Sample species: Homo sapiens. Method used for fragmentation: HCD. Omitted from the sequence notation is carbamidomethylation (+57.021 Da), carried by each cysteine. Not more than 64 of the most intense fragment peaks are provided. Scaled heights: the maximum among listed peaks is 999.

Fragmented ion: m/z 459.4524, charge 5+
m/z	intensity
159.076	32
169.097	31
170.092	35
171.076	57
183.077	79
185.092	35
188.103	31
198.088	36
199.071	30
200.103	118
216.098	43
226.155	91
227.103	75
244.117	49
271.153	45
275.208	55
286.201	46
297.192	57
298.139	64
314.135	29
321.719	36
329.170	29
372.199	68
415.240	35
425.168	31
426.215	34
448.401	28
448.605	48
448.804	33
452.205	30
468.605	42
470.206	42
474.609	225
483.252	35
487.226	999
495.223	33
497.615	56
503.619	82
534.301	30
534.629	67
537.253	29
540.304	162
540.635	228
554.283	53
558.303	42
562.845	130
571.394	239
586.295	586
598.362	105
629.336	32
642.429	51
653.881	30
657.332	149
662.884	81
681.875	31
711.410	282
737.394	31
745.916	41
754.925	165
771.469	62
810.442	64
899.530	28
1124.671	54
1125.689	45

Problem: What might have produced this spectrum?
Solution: {"RNTDVAQSPEAPKQEAPAKKK": "99%"}

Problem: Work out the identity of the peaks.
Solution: 275.208: y2 | 571.394: y5 | 286.201: y5++ | 642.429: y6 | 321.719: y6++ | 771.469: y7 | 899.530: y8 | 1124.671: y10 | 562.845: y10++ | 598.362: y11++ | 662.884: y12++ | 711.410: y13++ | 474.609: y13+++ | 754.925: y14++ | 503.619: y14+++ | 271.153: b2 | 372.199: b3 | 487.226: b4 | 244.117: b4++ | 586.295: b5 | 657.332: b6 | 329.170: b6++ | 653.881: y12-H2O++ | 745.916: y14-H2O++ | 810.442: y15-NH3++ | 558.303: a5 | 629.336: a6 | 169.097: AP internal | 185.092: SP internal | 188.103: NT-CO internal | 198.088: NT-H2O internal | 200.103: AQ internal | 216.098: NT internal | 226.155: PK internal | 227.103: PE internal | 297.192: APK internal | 298.139: PEA internal | 314.135: SPE internal

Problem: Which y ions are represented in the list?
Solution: y2, y5, y6, y7, y8, y10, y11, y12, y13 and y14.

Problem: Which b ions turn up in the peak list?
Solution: b2, b3, b4, b5 and b6.

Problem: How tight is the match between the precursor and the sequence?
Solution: Computed m/z 459.4510, giving +3.1 ppm error.